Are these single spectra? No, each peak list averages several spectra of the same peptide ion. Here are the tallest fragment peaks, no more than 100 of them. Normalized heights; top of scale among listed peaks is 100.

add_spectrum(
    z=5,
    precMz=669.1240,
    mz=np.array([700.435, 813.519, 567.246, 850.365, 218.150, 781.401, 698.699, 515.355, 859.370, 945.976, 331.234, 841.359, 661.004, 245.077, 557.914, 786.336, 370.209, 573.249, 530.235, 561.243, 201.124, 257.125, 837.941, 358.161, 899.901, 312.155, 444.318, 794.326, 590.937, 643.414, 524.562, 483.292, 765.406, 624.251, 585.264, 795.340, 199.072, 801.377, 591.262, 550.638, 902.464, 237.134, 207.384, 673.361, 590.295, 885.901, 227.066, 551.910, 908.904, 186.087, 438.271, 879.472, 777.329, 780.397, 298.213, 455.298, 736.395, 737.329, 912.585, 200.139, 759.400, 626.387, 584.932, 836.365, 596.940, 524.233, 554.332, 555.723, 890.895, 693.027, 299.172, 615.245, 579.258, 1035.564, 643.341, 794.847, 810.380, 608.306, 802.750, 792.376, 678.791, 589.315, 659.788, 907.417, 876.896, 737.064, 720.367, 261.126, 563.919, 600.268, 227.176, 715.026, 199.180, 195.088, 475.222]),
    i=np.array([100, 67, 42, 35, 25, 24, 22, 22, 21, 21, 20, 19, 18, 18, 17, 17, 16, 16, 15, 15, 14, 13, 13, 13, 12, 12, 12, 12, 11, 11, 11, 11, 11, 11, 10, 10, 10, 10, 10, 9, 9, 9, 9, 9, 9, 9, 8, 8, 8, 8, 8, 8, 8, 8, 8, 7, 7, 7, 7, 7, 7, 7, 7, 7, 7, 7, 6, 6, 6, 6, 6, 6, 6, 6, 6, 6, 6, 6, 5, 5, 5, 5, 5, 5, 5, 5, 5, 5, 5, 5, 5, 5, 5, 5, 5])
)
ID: HVT(+79.97)LN(+0.98)GSEESIITDDERPFVAHRPSAVQR, probability 30%; HVTLN(+0.98)GS(+79.97)EESIITDDERPFVAHRPSAVQR, probability 20%; HVTLN(+0.98)GSEES(+79.97)IITDDERPFVAHRPSAVQR, probability 5%
Peaks accounted for (top candidate):
m/z 550.638: y14^3
m/z 661.004: y17^3 +TDD
m/z 698.699: y18^3 +I
m/z 736.395: y19^3 +I
m/z 765.406: y20^3 +S
m/z 237.134: b2 +HV

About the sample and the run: The sample is from Escherichia coli. Fragmentation mode: HCD.